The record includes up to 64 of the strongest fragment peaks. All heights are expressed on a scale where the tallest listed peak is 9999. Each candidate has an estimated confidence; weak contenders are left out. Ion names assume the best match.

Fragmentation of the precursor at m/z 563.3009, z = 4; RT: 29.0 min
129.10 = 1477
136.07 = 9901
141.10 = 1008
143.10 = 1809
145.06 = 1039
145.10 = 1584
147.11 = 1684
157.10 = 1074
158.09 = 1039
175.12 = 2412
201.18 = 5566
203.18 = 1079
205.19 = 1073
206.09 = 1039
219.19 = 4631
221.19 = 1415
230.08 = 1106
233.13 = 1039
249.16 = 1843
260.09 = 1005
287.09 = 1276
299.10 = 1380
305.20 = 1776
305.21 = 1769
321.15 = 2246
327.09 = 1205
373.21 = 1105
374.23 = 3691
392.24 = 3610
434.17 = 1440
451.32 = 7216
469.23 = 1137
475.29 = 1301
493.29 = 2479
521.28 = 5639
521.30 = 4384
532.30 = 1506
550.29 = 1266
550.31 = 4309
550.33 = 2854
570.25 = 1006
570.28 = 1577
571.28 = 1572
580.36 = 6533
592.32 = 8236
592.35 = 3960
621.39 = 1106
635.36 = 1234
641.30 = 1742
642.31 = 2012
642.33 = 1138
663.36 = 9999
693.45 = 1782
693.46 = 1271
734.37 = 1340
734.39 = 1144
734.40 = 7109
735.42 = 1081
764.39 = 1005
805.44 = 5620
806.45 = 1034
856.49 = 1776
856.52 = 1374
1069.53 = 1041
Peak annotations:
| m/z | ion |
|---|---|
| 451.32 | y1+ |
| 580.36 | y2+ |
| 693.45 | y3+ |
| 856.49 | y4+ |
| 392.24 | b1+ |
| 521.28 | b2+ |
| 592.32 | b3+ |
| 663.36 | b4+ |
| 734.40 | b5+ |
| 805.44 | b6+ |
| 493.29 | a2+ |
| 635.36 | a4+ |
| 129.10 | internal GV-CO |
| 157.10 | internal GV |
| 230.08 | internal ND |
| 136.07 | imm. Y |
Best candidate: (+304.21)-SEAAAAFGNDGVYLEK(+304.21) [99%]
Elemental formula: C86[13C]14H156N24[15N]2O32
Theoretical neutral mass: 2249.1789 Da
Share of listed intensity explained: 47%

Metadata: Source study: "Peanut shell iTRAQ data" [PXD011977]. The origin of the sample is Arachis hypogaea. Sample conditions: run type: fraction series; material: shell; extract: high-pH reversed-phase peptide fraction; itraq channels: mixed treatment conditions. Digestion protease: trypsin. Mass spectrometer: TripleTOF 5600.